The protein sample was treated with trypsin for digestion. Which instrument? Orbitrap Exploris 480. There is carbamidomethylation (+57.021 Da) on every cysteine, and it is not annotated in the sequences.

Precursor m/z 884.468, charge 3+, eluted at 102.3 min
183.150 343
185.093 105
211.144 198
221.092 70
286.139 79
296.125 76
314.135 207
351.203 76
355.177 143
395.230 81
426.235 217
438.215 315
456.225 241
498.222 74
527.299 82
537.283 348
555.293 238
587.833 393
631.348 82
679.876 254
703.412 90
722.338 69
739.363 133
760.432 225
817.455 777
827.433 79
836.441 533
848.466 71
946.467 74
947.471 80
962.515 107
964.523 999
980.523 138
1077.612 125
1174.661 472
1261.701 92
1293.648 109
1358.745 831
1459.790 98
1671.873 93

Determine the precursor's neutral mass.
The m/z less the proton mass (1.00728), all multiplied by 3, is 2650.382 Da.

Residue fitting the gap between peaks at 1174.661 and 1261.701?
Delta = 87.040; match: serine (S) (residue mass 87.032).

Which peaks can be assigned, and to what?
964.523 y10 | 1358.745 y14 | 817.455 y9 | 836.441 y17^2 | 1174.661 y12 | 587.833 y12^2 | 537.283 b5-18 | 183.150 int PI-28 | 438.215 b4-18 | 679.876 y14^2 | 456.225 b4 | 555.293 b5 | 760.432 y8 | 426.235 int PTLN | 314.135 int PDT | 211.144 int PI | 355.177 b3 | 980.523 b9 | 1077.612 y11 | 1293.648 b12 | 962.515 b9-18 | 185.093 int PS | 1459.790 y15 | 1671.873 y17 | 1261.701 y13 | 703.412 y7 | 527.299 a5 | 631.348 y13^2 | 395.230 int PSPI | 286.139 int TPS | 827.433 y17-18^2 | 296.125 int PDT-18 | 498.222 int PDTPS | 848.466 b8-18

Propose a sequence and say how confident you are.
  PAWTVPTLNPDTPSPIFGGSTGGLLR - 99%